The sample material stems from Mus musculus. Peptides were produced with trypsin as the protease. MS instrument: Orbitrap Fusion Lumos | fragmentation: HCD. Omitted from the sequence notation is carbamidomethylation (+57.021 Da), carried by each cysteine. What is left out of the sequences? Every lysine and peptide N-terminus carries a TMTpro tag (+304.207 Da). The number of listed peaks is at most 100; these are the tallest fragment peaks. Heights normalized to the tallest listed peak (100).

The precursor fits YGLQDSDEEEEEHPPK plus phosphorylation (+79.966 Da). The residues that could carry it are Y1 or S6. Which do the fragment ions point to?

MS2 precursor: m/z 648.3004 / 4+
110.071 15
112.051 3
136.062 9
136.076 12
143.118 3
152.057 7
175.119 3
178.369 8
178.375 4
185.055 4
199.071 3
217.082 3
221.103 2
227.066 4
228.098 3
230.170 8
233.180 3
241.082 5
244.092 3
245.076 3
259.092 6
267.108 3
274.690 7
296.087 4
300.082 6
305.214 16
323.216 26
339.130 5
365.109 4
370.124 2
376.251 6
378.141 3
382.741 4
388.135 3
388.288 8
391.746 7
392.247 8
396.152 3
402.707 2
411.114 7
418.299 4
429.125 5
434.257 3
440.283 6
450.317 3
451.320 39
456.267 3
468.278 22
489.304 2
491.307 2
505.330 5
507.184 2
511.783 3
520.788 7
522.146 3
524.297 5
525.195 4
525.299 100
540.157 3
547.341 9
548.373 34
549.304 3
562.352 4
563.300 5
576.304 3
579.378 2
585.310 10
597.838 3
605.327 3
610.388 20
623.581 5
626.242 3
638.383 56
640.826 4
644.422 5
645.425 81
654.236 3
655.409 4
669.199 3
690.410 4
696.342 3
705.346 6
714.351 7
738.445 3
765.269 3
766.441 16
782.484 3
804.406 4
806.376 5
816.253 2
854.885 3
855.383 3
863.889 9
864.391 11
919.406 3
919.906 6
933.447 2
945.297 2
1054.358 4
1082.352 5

Take b1 at 468.278, b2 at 525.299 and b3 at 638.383: this evidence fits S6 and not Y1. YGLQDS[+79.9663]DEEEEEHPPK, modified at S6.

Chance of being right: 0.99
Assignments: 110.07 is immonium H, 136.08 is immonium Y, 217.08 is internal DE-CO, 227.07 is internal DE-H2O, 241.08 is internal EE-H2O, 244.09 is internal QD, 245.08 is internal DE, 259.09 is internal EE, 267.11 is internal EH, 274.69 is y2^2+, 305.21 is cleaved tag, 323.22 is y3^2+, 370.12 is internal EEE-H2O, 378.14 is internal EEH-H2O, 388.14 is internal EEE, 391.75 is y4^2+, 396.15 is internal EEH, 440.28 is a1, 451.32 is y1, 456.27 is y5^2+, 468.28 is b1, 511.78 is y6-H2O^2+, 520.79 is y6^2+, 525.20 is internal EEEH, 525.30 is b2, 548.37 is y2, 576.30 is y7-H2O^2+, 585.31 is y7^2+, 610.39 is a3, 638.38 is b3, 640.83 is y8-H2O^2+, 645.43 is y3, 705.35 is y9-H2O^2+, 714.35 is y9^2+, 738.45 is a4, 766.44 is b4, 782.48 is y4, 806.38 is y11-H3PO4^2+, 863.89 is y12-H3PO4^2+, 864.39 is y12-H3PO4^2+ 13C